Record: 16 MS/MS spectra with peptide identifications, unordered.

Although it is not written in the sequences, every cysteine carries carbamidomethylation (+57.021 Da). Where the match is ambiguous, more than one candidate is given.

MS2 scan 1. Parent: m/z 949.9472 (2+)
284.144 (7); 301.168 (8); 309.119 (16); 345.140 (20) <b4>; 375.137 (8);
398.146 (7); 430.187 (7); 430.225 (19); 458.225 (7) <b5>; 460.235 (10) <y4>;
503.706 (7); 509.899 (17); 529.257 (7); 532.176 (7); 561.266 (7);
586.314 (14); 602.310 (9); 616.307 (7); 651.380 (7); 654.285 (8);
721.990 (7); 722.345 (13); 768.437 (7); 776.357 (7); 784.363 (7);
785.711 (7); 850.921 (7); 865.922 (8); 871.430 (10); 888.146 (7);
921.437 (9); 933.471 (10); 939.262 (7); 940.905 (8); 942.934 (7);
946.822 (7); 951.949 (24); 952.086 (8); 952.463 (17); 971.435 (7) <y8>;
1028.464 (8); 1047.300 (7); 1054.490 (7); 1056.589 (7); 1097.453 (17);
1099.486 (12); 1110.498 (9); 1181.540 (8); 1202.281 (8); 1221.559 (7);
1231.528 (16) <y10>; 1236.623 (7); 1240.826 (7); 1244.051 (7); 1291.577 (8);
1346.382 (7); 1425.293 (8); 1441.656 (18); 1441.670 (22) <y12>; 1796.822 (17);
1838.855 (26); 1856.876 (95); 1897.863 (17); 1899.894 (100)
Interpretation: EASGLPIMESNYFDPTK
Reliability: 0.90
Next best: none found
Mods: none
Calculated mass: 1897.8768 Da
Precursor error: +1.6 ppm
Bond coverage: 5 of 16

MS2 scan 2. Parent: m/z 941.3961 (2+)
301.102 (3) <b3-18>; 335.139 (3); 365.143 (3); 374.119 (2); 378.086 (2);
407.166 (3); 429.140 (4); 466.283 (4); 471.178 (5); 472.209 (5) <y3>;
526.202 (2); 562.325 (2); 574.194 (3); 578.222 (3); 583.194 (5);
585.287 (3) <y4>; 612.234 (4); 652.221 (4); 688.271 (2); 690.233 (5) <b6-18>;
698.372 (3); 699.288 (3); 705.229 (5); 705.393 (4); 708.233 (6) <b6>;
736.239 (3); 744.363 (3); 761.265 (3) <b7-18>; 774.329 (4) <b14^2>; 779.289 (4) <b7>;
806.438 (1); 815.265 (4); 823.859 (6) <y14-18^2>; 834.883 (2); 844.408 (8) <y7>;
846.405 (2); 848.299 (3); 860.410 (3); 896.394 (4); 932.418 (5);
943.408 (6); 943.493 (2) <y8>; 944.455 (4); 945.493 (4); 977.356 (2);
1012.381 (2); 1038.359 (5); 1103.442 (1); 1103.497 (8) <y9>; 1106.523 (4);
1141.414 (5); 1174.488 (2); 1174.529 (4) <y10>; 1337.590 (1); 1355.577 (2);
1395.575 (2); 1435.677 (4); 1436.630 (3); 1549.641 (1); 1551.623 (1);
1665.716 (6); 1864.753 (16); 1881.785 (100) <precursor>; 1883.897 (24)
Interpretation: GCTQTCACVTGTIHCR
Reliability: 0.90
Next best: none found
Mods: only the fixed ones
Calculated mass: 1880.7750 Da
Precursor error: +1.4 ppm
Bond coverage: 7 of 15

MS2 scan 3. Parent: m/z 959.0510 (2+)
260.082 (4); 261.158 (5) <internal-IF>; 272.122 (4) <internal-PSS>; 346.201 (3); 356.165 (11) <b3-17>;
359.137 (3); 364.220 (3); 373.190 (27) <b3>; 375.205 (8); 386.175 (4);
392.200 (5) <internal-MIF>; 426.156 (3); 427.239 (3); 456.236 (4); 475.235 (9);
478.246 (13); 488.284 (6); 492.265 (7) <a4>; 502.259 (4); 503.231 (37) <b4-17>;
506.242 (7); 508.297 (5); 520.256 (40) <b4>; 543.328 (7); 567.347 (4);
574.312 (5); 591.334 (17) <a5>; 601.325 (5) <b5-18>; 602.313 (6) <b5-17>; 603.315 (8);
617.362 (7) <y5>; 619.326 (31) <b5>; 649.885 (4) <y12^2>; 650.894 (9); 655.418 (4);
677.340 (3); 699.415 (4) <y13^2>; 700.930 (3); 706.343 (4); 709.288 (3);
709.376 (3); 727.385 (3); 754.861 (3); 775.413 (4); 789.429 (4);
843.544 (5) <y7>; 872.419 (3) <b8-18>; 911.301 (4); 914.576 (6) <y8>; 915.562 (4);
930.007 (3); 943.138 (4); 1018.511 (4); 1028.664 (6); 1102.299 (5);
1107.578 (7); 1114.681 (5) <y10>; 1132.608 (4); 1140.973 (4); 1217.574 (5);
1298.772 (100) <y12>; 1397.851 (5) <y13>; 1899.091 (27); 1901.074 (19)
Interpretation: QMIFVPSSIALLTVLER
Reliability: 0.90
Next best: none found
Mods: none
Calculated mass: 1916.0805 Da
Precursor error: +3.6 ppm
Bond coverage: 7 of 16

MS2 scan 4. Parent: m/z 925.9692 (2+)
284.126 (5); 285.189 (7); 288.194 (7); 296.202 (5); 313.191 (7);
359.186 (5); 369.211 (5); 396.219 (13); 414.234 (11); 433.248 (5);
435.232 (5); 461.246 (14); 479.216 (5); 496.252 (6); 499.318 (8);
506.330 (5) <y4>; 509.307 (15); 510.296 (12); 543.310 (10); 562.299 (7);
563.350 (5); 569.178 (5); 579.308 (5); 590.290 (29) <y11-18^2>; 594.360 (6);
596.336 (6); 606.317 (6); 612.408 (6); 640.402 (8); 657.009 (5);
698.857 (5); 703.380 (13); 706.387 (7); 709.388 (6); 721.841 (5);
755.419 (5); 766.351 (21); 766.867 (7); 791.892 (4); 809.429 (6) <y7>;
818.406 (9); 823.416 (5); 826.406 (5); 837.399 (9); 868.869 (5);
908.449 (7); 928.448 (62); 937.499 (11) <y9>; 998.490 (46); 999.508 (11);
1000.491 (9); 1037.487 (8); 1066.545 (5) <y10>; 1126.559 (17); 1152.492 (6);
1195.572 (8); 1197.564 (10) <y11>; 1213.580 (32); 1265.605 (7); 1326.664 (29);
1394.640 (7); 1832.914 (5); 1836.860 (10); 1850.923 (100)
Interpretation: VPESLQMEGASESLFVK
Reliability: 0.90
Next best: none found
Mods: none
Calculated mass: 1849.9132 Da
Precursor error: +5.8 ppm
Bond coverage: 5 of 16

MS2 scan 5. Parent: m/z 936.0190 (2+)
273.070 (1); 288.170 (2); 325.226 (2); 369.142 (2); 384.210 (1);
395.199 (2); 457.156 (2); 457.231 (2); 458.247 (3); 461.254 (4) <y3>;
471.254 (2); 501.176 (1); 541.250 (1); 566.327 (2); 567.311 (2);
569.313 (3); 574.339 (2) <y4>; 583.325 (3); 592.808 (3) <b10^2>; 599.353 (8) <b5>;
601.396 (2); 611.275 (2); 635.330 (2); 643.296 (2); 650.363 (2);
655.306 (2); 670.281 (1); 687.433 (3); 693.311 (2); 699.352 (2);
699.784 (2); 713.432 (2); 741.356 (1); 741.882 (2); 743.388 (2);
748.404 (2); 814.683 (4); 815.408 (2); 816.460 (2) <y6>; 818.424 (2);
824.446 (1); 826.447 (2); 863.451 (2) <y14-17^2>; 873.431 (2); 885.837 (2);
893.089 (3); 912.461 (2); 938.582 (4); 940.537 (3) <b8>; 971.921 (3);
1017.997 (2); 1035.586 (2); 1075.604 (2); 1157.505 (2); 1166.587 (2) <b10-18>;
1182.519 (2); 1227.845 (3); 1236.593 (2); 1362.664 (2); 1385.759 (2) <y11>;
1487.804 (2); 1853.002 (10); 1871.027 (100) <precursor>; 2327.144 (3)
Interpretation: KQQTIILDDELIQWK
Reliability: 0.90
Next best: none found
Mods: none
Calculated mass: 1870.0200 Da
Precursor error: +1.8 ppm
Bond coverage: 7 of 14

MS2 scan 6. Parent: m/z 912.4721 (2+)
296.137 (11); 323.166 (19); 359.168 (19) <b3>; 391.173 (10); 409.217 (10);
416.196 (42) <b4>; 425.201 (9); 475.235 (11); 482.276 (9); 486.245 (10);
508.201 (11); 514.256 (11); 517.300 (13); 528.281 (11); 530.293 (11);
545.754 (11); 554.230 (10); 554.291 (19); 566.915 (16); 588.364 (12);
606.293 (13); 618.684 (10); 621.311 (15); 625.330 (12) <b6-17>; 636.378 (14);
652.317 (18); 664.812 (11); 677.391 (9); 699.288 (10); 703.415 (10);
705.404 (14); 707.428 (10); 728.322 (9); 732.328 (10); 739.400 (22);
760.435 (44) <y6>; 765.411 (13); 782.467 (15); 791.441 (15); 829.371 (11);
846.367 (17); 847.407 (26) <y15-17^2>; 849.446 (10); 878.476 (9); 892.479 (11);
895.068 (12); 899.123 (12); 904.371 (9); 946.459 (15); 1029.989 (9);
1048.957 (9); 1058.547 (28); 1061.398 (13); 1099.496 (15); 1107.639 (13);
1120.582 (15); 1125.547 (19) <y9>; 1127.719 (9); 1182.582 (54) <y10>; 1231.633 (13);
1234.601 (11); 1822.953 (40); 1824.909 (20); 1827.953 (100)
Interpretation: LNMGILGSYDPQQIFK
Reliability: 0.90
Next best: none found
Mods: none
Calculated mass: 1822.9288 Da
Precursor error: +0.5 ppm
Bond coverage: 5 of 15

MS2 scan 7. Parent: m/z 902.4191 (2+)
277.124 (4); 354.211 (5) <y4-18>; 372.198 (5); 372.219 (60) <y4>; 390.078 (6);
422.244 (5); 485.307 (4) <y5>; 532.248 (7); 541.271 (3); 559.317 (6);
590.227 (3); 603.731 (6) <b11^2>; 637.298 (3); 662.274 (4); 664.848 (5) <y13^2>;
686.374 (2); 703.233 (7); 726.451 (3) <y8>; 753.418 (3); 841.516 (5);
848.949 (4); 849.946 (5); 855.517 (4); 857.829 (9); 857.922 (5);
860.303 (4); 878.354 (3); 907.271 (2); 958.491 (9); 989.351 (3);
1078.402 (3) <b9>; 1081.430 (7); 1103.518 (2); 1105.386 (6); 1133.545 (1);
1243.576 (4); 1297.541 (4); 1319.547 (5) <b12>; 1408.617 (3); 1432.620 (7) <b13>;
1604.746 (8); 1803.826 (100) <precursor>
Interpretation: AECDCKDAQGALIPAGK
Reliability: 0.90
Next best: none found
Mods: only the fixed ones
Calculated mass: 1802.8291 Da
Precursor error: -3.0 ppm
Bond coverage: 5 of 16

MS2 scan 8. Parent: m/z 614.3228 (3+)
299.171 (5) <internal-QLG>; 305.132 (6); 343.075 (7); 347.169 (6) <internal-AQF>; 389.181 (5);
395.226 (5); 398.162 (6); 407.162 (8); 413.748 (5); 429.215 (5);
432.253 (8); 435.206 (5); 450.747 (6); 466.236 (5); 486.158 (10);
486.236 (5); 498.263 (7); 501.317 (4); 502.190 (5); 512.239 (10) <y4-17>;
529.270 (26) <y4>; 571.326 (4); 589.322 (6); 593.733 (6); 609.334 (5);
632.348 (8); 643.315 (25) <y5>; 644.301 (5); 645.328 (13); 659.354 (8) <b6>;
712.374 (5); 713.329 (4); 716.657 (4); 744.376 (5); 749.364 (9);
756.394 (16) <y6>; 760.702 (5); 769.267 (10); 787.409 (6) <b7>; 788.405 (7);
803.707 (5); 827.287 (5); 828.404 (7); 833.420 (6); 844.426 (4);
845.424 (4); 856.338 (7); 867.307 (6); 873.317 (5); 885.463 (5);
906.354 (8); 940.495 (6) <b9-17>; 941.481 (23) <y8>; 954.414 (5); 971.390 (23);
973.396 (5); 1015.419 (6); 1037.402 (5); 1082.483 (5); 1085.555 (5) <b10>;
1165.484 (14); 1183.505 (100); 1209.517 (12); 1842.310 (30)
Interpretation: IQAQFAQLGQLNPQER
Reliability: 0.90
Next best: none found
Mods: none
Calculated mass: 1839.9591 Da
Precursor error: -6.8 ppm
Bond coverage: 6 of 15

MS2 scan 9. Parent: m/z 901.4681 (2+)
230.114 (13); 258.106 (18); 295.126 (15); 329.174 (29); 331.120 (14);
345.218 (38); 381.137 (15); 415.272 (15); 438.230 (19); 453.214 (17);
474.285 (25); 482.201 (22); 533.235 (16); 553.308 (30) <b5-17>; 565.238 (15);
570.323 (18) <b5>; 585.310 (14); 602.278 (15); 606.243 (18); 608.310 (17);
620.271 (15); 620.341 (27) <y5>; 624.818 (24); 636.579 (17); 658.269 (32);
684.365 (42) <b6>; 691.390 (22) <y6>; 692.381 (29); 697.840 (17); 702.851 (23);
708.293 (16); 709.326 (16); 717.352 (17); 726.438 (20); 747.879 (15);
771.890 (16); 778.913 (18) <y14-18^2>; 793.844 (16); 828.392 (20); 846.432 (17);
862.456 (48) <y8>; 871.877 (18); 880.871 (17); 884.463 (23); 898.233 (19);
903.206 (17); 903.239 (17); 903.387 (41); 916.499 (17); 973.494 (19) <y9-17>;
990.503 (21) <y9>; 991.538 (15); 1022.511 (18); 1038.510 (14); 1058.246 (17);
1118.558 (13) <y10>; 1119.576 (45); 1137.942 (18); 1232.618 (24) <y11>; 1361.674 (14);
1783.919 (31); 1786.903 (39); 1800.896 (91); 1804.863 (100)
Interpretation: LNTLQNQQGNAFQGLR
Reliability: 0.90
Next best: none found
Mods: none
Calculated mass: 1800.9231 Da
Precursor error: -0.8 ppm
Bond coverage: 6 of 15

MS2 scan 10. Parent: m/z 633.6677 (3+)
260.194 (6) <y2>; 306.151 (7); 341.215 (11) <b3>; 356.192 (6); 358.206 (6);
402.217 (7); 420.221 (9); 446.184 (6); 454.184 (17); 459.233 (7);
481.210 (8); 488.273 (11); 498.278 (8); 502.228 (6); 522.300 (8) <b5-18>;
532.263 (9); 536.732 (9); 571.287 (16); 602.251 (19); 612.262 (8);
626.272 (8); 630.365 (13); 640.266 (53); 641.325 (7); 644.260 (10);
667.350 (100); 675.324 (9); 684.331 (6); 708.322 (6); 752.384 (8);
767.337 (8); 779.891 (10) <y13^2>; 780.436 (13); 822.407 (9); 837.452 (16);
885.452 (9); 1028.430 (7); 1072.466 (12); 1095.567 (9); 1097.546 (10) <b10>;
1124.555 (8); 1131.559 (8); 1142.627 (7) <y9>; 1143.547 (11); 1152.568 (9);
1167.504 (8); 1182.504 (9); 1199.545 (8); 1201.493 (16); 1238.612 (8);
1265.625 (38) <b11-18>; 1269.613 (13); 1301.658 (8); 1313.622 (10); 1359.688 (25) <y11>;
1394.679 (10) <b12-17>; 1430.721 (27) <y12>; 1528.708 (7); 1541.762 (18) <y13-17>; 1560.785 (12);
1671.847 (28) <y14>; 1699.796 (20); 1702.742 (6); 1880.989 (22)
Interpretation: QVLQAGCSRPWQEVLK
Reliability: 0.90
Next best: none found
Mods: only the fixed ones
Calculated mass: 1897.9833 Da
Precursor error: -1.0 ppm
Bond coverage: 7 of 15

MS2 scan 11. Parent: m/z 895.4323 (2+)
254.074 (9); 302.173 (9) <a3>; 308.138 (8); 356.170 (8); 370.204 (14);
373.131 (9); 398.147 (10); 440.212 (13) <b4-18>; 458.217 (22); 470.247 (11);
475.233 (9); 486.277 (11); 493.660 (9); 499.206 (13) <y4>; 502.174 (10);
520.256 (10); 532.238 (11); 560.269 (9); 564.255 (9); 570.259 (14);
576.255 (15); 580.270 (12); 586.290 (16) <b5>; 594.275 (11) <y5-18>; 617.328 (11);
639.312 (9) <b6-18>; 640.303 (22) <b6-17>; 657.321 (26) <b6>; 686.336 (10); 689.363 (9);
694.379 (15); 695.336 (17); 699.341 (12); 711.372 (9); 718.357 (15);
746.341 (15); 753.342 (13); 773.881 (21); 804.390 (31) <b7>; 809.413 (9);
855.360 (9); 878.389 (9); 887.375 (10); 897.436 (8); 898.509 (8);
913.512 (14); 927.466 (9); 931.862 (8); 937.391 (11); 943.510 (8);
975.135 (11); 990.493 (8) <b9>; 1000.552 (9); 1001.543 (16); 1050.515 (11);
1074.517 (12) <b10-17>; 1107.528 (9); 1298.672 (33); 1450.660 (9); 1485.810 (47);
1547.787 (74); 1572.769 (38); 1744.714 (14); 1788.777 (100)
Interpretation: SELQQAFSVTSLTDTY
Reliability: 0.90
Next best: none found
Mods: none
Calculated mass: 1788.8418 Da
Precursor error: +4.6 ppm
Bond coverage: 5 of 15

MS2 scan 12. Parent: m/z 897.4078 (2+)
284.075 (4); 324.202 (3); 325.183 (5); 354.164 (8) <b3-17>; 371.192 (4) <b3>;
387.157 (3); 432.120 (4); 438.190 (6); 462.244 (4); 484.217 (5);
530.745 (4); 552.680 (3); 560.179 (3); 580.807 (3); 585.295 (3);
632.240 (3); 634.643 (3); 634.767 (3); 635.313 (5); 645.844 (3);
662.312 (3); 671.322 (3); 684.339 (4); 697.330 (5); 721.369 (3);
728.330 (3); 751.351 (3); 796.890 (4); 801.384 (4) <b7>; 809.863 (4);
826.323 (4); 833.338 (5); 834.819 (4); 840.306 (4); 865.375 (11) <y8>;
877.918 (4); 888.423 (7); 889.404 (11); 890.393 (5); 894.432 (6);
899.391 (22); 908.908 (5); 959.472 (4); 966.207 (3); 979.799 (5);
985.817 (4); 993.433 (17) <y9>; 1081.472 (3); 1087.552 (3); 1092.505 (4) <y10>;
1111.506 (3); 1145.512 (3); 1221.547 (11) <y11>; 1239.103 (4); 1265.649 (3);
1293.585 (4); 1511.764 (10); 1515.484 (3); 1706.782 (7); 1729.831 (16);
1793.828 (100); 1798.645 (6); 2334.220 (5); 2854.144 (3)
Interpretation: QLEMAEVQDSNMEAAK
Reliability: 0.90
Next best: none found
Mods: none
Calculated mass: 1792.7971 Da
Precursor error: +2.2 ppm
Bond coverage: 5 of 15

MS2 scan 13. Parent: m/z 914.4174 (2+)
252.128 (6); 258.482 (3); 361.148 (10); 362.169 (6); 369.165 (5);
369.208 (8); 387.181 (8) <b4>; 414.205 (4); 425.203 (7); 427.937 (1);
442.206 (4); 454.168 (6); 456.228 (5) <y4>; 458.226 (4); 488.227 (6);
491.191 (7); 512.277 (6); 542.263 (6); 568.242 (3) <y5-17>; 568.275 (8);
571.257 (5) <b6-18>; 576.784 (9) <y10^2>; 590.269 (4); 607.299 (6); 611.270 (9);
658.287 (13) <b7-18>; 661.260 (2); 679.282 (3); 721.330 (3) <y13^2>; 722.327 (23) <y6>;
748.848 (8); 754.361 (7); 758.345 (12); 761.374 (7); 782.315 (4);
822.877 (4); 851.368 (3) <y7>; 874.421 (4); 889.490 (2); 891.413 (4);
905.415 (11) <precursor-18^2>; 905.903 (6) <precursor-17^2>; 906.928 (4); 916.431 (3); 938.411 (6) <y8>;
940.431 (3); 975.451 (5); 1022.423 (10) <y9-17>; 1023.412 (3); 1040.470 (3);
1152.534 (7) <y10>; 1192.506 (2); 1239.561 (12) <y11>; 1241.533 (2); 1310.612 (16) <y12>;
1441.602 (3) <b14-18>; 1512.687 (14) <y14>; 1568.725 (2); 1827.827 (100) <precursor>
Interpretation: ESVAMASLTSEHESHGR
Reliability: 0.99
Next best: none found
Mods: none
Calculated mass: 1826.8217 Da
Precursor error: -0.8 ppm
Bond coverage: 9 of 16

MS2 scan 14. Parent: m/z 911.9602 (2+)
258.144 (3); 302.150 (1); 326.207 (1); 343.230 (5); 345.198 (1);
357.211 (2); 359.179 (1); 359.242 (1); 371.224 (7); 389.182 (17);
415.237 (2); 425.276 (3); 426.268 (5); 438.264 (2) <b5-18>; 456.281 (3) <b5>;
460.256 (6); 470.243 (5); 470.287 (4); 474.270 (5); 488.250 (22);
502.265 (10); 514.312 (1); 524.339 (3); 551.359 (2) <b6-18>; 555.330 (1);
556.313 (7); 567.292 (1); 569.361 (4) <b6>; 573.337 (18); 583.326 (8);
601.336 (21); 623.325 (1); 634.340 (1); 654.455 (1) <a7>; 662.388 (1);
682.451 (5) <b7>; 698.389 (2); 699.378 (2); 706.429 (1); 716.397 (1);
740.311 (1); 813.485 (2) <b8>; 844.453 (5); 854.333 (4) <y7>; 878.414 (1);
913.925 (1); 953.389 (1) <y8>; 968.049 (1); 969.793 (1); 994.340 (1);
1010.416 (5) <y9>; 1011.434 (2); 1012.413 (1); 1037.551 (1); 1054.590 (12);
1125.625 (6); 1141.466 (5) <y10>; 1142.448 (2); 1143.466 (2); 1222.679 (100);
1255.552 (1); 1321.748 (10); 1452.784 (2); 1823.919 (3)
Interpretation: GTLIALLMGVDSSETCR
Reliability: 0.90
Next best: none found
Mods: only the fixed ones
Calculated mass: 1821.8965 Da
Precursor error: +5.1 ppm
Bond coverage: 6 of 16

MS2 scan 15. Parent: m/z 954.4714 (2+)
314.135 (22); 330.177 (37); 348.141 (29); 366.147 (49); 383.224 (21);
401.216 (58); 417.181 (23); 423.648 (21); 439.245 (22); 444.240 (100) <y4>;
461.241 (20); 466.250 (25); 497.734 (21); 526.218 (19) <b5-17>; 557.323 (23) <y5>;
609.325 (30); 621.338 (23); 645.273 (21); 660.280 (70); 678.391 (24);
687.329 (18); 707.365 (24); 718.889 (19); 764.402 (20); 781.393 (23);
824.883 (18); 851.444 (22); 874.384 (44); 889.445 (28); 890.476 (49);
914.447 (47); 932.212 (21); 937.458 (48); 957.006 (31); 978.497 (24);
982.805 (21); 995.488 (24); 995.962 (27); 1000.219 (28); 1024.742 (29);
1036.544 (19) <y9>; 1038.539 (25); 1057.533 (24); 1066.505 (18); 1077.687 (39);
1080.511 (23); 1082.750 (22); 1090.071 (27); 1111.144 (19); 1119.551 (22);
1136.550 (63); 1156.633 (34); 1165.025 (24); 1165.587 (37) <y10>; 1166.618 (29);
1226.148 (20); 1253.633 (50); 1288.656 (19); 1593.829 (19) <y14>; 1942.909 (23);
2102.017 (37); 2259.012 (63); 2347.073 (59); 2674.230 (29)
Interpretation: GQEDLLSEFGQFLPEAK
Reliability: 0.90
Next best: none found
Mods: none
Calculated mass: 1906.9313 Da
Precursor error: -1.6 ppm
Bond coverage: 5 of 16

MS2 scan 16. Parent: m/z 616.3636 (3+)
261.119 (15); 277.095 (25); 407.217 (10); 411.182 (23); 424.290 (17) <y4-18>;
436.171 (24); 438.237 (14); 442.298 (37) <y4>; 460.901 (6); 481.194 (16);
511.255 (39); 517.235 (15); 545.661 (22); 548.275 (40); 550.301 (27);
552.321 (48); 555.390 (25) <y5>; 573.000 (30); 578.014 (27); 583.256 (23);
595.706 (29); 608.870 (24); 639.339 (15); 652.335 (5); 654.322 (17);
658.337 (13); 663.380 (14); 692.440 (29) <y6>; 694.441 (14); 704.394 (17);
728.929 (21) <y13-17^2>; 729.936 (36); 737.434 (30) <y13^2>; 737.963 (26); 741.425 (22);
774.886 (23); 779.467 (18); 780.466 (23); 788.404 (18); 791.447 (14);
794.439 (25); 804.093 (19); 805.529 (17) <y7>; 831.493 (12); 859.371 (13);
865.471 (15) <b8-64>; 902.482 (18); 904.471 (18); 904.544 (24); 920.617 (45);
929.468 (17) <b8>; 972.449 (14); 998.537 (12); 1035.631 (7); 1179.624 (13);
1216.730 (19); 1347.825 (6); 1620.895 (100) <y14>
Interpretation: ILM[Oxidation]QLQADILHIPVVK
Reliability: 0.90
Next best: none found
Mods: oxidation on M3
Calculated mass: 1846.0750 Da
Precursor error: -3.3 ppm
Bond coverage: 7 of 15

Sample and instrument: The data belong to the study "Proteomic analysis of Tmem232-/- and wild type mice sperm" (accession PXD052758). The sample under study is from Mus musculus. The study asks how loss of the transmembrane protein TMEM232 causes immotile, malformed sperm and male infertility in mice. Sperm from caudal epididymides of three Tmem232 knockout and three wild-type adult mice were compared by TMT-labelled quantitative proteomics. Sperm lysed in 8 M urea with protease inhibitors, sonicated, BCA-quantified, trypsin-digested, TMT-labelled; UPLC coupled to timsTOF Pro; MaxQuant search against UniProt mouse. Protein digestion was performed with trypsin. Instrument for these spectra: timsTOF Pro. The peak lists were processed by MaxQuant, which moves fragments of known charge to their 1+ m/z.